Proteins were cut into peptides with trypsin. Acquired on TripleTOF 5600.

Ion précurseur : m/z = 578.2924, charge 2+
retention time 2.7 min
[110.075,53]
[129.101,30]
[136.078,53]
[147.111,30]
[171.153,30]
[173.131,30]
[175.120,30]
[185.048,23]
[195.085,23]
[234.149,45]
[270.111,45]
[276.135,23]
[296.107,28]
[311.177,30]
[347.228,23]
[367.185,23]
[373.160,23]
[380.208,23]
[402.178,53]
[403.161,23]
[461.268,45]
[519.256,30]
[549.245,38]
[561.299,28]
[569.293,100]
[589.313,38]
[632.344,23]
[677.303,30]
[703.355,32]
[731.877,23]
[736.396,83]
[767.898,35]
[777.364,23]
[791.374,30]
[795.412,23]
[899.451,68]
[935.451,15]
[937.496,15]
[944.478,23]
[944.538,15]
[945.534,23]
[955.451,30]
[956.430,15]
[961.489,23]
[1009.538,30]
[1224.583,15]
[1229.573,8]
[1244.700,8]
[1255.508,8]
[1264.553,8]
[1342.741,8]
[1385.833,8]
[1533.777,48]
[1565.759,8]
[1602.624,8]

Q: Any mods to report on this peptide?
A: No reportable modification.

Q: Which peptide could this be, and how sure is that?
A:
- QQYFQNLSK, confident, 99%

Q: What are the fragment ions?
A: y1-H2O = 129.101, imm(Y) = 136.078, y1 = 147.111, y2 = 234.149, y3 = 347.228, b3-H2O = 402.178, b3-NH3 = 403.161, y4 = 461.268, b4-H2O = 549.245, p-H2O++ = 569.293, b5-H2O = 677.303, y6 = 736.396, y7 = 899.451